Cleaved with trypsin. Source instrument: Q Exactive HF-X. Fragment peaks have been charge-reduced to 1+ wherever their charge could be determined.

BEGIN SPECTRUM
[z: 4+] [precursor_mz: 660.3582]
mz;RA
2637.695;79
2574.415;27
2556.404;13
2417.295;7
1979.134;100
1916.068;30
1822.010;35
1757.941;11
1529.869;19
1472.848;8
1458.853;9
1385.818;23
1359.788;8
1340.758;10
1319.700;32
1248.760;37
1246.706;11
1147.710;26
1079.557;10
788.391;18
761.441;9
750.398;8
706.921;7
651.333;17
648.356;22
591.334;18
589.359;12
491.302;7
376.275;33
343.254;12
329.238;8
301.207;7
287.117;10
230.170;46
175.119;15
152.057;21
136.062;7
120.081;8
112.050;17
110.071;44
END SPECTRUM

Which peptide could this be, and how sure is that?
[TMT6plex]-VFN[Deamidated]GLSNM[Oxidation]GSHTGK[TMT6plex]ELDK[TMT6plex] (0.98)

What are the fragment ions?
* 110.071 = imm H
* 120.081 = imm F
* 230.170 = whole tag
* 329.238 = b1
* 376.275 = y1
* 491.302 = y2
* 591.334 = b3
* 648.356 = b4
* 761.441 = b5
* 1147.710 = y6
* 1248.760 = y7
* 1385.818 = y8
* 1472.848 = y9
* 1529.869 = y10

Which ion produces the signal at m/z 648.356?
m/z 648.356 = b4; the first 4 residues (VFNG), charge 1+.